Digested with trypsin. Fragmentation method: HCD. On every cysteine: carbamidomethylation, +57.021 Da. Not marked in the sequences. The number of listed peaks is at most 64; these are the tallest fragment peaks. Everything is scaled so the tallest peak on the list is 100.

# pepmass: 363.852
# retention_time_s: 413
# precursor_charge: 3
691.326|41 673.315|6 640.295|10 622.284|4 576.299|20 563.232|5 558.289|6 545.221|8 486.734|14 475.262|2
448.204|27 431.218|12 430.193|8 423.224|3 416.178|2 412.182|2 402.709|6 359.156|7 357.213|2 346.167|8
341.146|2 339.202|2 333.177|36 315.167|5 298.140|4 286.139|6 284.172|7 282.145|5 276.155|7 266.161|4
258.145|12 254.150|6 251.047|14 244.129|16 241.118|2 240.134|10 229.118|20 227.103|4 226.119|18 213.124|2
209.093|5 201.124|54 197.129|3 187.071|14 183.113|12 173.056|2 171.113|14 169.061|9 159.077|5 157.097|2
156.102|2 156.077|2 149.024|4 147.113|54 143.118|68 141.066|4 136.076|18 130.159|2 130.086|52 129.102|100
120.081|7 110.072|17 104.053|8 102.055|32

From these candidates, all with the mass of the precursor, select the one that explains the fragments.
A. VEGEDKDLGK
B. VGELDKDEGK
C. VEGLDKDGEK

Candidate C, VEGLDKDGEK.

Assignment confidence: 99%
Peak identities:
imm E	102.055
y1-H2O	129.102
y1-NH3	130.086
internal-GL-CO	143.118
y1	147.113
internal-EG-CO	159.077
internal-EG-H2O	169.061
internal-GL	171.113
internal-DG	173.056
internal-EG	187.071
a2	201.124
b2	229.118
internal-DK	244.129
a3	258.145
y2	276.155
b3	286.139
y3-H2O	315.167
y3	333.177
y6++	346.167
internal-LDK	357.213
internal-DKD	359.156
y7++	402.709
internal-DKDG	416.178
y4-H2O	430.193
y8++	431.218
y4	448.204
y9-H2O++	486.734
y5-H2O	558.289
y5	576.299
y6-H2O	673.315
y6	691.326